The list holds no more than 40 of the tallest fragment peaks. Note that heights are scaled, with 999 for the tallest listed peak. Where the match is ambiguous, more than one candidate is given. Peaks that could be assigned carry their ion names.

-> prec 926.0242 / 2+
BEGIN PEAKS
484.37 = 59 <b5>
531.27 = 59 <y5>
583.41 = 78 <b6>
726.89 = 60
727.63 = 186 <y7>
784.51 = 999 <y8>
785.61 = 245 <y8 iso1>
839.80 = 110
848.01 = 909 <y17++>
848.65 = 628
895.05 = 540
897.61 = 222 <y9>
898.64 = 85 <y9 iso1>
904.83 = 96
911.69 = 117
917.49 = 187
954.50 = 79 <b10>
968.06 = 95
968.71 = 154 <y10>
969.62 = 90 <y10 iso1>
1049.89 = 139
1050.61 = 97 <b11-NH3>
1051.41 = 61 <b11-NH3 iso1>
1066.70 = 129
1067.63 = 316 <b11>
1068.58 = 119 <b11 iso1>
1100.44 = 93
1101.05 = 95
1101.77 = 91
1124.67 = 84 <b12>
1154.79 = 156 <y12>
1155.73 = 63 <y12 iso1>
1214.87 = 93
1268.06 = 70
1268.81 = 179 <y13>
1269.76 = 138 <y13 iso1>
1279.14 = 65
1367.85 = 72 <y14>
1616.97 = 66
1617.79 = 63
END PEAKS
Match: GVPVMVNGEALGPVALISK, high
Mods: none
Elemental formula: C83H143N21O24S
Monoisotopic mass: 1850.0336 Da
Precursor mass error: +0.2 ppm
Bond coverage: 9 of 18
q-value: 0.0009
Stretches of unproven order: G1-V2, P3-M5, G8-E9, P13-V14, A15-K19

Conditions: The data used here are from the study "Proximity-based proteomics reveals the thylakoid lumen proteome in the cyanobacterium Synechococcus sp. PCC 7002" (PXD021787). Species listed for the study: Synechococcus sp. and Picosynechococcus sp. PCC 7002. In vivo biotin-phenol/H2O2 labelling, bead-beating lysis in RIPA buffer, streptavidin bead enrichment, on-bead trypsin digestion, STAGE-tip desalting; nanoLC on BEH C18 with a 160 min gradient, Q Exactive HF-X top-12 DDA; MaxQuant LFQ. Sample details: strain: PCC 7002; material: cells; medium: A+ medium, 37 °C, continuous light; treatment: biotin-phenol 2.5 mM 30 min then H2O2 10 mM 1 min (APEX2 labelling); extract: streptavidin enrichment of biotinylated proteins, on-bead trypsin digest. Proteins were subjected to digestion with trypsin. Acquisition instrument: Q Exactive HF-X. Low-resolution MS/MS; allow 0.5 m/z on fragment masses.